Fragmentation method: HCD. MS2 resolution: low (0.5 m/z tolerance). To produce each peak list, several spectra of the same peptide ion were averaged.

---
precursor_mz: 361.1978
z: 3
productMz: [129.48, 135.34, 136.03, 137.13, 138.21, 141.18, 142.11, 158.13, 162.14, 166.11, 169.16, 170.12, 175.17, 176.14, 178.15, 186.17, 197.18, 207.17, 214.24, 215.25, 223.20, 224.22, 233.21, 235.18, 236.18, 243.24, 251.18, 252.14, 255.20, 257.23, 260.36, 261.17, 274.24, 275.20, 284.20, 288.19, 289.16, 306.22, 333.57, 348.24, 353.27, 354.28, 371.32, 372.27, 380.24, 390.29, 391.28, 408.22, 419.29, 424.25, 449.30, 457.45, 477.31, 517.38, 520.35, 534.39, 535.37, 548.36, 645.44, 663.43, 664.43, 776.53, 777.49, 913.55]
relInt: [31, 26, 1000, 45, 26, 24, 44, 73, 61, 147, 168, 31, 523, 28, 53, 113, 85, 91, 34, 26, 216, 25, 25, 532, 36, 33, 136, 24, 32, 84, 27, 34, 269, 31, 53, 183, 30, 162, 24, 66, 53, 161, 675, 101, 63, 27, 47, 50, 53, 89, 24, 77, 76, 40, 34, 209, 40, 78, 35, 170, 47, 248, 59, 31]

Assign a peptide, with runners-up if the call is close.
APHIEYPVR, very strong

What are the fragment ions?
y1: 175.17
y2: 274.24
y3: 371.32
y3 2+: 186.17
y4: 534.39
y5: 663.43
y6: 776.53
y7: 913.55
y7 2+: 457.45
b2: 169.16
b3: 306.22
b4: 419.29
b5: 548.36
y1-NH3: 158.13
y2-NH3: 257.23
y3-H2O: 353.27
y3-NH3: 354.28
y4-NH3: 517.38
y5-H2O: 645.44
b3-H2O: 288.19
a2: 141.18
imm(Y): 136.03
y3 isotope: 372.27
y4 isotope: 535.37
y5 isotope: 664.43
y6 isotope: 777.49

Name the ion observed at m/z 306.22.
What appears at m/z 306.22 is b3, namely the first 3 residues (APH), charge 1+.

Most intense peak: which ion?
m/z 136.03 is labelled imm(Y), which refers to the immonium ion of tyrosine.